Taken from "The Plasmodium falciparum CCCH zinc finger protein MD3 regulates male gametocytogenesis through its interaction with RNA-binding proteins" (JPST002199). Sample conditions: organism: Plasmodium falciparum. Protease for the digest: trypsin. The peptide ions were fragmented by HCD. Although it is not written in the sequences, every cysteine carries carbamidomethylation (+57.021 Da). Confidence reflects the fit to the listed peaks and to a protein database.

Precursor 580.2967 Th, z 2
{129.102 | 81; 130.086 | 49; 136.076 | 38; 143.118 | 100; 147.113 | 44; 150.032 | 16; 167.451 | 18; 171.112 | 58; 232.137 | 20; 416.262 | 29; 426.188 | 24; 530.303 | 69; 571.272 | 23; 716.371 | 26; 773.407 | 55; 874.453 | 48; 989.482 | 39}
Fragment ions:
a2 143.118
b2 171.112
y2 232.137
y4 416.262
y5 530.303
y6 716.371
y7 773.407
y8 874.453
y9 989.482
Possible peptides:
* GLDTGWNALGR [firm, 99%]
Formula: C50H78N16O16
Calculated mass: 1158.5782 Da
Precursor mass error: +0.6 ppm
Share of listed intensity explained: 60%
Bonds covered: 7 of 10
Precursor neutral mass: 1158.579 Da
Order not fixed by the main ion series: G1-L2, A8-L9, G10-R11